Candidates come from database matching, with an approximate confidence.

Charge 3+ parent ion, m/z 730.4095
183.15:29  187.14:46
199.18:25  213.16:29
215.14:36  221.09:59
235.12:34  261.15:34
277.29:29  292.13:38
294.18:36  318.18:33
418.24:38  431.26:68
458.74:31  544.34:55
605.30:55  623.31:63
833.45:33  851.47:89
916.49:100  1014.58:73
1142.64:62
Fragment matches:
y2+ +NK	261.15
y3+ +G	318.18
y4+ +L	431.26
y5+ +I	544.34
y9+	1014.58
y10+ +Q	1142.64
b2+ +PH	235.12
b6+	623.31
b8+ +PL	833.45
b6-H2O+	605.30
b9-H2O+	916.49
int. LT-CO	187.14
int. LT	215.14
Interpretation: PHISSTPLTIQDELLILGNK
Conf.: probable
Other contenders: none close
Chemical formula: C98H165N25O31; Error: -1.7 ppm; Order not fixed by the main ion series: P1-H2, I3-T6, P7-L8, T9-I10, D12-L15, N19-K20

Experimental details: This one is from Homo sapiens. Sample conditions: material: retinal pigment epithelium, organelle-enriched fraction; clinical group: early AMD (Minnesota Grading System stage 2). Cleavage enzyme: trypsin. Instrument used: Orbitrap Fusion Lumos.